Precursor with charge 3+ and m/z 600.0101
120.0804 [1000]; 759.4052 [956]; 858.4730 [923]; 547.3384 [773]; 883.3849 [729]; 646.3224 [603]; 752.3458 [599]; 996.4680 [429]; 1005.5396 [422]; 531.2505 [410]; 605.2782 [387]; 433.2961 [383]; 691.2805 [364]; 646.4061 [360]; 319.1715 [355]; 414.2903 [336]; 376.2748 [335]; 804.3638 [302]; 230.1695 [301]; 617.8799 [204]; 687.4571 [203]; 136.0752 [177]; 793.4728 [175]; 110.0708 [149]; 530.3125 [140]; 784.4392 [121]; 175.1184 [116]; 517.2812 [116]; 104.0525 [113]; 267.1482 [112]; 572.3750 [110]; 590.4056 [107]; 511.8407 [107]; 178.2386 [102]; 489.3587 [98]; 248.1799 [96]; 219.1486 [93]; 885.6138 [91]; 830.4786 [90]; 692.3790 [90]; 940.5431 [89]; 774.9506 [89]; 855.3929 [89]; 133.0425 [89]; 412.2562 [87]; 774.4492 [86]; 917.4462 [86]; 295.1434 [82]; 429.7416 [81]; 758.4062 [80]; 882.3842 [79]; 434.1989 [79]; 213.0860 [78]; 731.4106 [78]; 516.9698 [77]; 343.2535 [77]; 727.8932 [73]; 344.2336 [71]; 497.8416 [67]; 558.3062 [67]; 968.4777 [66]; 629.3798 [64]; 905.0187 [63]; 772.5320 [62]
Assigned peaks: y1 +K(tmt) at 376.2748, y2 +G at 433.2961, y3 +N at 547.3384, y4 +V at 646.4061, y5 +F at 793.4728, y6 +F at 940.5431, b3 +(tmt)-TAD at 517.2812, b4 +E at 646.3224, b5 +L at 759.4052, b6 +V at 858.4730, b7 +F at 1005.5396, y3-17 at 530.3125, y4-17 at 629.3798, a5 at 731.4106, a6 at 830.4786, int(FF-28) at 267.1482, int(FF) at 295.1434, imm F at 120.0804, tag ion at 230.1695
Peptide call: (tmt)-TADELVFFVNGK(tmt)
Match confidence: confident, 99%
Competing matches: none
Molecular formula: C78[13C]8H134N16[15N]2O23
Theoretical neutral mass: 1797.0078 Da
Cleavages seen: 9 of 11
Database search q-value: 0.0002
From protein: Xanthine dehydrogenase/oxidase (XDH, Q9MYW6)
Precursor neutral mass: 1797.008 Da
Order not shown by the fragments: T1-D3

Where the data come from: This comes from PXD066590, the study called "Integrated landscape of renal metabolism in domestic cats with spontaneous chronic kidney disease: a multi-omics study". The sample analysed here came from Felis catus. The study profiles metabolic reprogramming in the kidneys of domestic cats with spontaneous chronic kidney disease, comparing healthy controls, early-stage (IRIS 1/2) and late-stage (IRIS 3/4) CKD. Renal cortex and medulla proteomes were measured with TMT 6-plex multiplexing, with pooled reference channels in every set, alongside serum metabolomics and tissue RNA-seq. Conditions of this sample: material: kidney cortex. The proteins were cleaved with trypsin. MS/MS acquired on Orbitrap Fusion Lumos.